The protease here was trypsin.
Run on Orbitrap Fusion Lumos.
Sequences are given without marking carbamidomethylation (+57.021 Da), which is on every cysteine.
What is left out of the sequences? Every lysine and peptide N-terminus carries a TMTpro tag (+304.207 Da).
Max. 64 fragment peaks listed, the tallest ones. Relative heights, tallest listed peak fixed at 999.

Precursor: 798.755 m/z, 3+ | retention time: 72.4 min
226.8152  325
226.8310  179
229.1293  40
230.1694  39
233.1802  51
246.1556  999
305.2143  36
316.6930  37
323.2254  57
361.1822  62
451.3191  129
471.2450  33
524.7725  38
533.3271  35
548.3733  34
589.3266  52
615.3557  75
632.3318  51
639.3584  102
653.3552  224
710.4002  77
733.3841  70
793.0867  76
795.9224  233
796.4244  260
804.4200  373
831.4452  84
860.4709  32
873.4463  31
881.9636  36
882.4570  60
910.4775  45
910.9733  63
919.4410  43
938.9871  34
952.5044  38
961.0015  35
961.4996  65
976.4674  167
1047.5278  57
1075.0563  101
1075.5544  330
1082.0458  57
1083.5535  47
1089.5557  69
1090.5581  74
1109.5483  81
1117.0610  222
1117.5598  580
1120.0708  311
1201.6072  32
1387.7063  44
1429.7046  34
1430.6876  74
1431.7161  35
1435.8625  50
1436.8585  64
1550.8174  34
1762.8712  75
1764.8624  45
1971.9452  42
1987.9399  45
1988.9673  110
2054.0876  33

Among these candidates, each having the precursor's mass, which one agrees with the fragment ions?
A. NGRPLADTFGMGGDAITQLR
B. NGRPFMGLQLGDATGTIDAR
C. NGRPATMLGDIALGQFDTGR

Answer: B, NGRPFMGLQLGDATGTIDAR. Matched b and y ions per candidate: 3 for A, 19 for B and 3 for C.

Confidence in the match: 99%
Ions assigned: 229.1293 y2-NH3+, 246.1556 y2+, 305.2143 tag ion, 316.6930 b3++, 361.1822 y3+, 589.3266 b8++, 615.3557 b3-NH3+, 632.3318 y6+, 653.3552 b9++, 733.3841 y7+, 793.0867 prec-NH3+++, 795.9224 b12++, 796.4244 b12++ isotope, 804.4200 y8+, 831.4452 b13++, 873.4463 b14-NH3++, 881.9636 b14++, 910.4775 b15++, 910.9733 b15++ isotope, 919.4410 y9+, 961.0015 b16++, 961.4996 b16++ isotope, 976.4674 y10+, 1047.5278 b7-NH3+, 1075.0563 b18++, 1089.5557 y11+, 1090.5581 y11+ isotope, 1387.7063 y14+, 1762.8712 y17+